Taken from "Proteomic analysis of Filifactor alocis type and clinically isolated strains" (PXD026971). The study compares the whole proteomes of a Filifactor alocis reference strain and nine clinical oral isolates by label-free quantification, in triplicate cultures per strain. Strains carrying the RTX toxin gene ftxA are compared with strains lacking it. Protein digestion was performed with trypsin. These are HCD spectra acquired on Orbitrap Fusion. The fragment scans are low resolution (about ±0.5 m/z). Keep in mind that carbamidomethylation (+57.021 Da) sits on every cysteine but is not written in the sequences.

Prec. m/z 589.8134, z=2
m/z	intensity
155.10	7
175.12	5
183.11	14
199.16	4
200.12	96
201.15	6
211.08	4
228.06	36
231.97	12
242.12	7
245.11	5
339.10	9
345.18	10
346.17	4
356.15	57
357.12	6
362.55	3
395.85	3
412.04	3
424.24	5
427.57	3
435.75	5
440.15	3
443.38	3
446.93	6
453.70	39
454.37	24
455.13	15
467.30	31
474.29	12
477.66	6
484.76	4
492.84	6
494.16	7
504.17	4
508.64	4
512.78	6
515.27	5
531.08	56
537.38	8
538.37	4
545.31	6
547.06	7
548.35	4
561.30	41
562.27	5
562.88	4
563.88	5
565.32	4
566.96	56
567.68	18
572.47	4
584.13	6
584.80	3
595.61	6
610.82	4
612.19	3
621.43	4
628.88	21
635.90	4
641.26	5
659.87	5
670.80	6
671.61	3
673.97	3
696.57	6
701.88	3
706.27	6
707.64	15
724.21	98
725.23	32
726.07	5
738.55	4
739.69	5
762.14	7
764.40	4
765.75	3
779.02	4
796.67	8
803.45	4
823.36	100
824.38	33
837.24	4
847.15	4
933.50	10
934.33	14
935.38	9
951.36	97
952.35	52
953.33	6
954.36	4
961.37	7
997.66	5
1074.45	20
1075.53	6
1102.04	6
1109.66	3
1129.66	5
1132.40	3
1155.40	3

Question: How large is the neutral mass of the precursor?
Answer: 1177.612 Da, calculated as (m/z − 1.00728) × 2.

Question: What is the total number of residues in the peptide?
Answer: Peptide length = 10 residues.

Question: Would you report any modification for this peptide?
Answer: None to report.

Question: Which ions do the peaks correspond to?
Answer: 175.12 y(1) +R, 231.97 y(2) +G, 345.18 y(3) +I, 474.29 y(4) +E, 561.30 y(5) +S, 724.21 y(6) +Y, 823.36 y(7) +V, 951.36 y(8) +Q, 228.06 b(2) +NL, 356.15 b(3) +Q, 706.27 y(6)-H2O, 933.50 y(8)-H2O, 934.33 y(8)-NH3, 211.08 b(2)-NH3, 339.10 b(3)-NH3, 200.12 a(2), 357.12 b(3) M+1, 562.27 y(5) M+1, 725.23 y(6) M+1, 824.38 y(7) M+1, 935.38 y(8)-NH3 M+1, 952.35 y(8) M+1

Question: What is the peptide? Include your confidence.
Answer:
- NLQVYSEIGR	0.99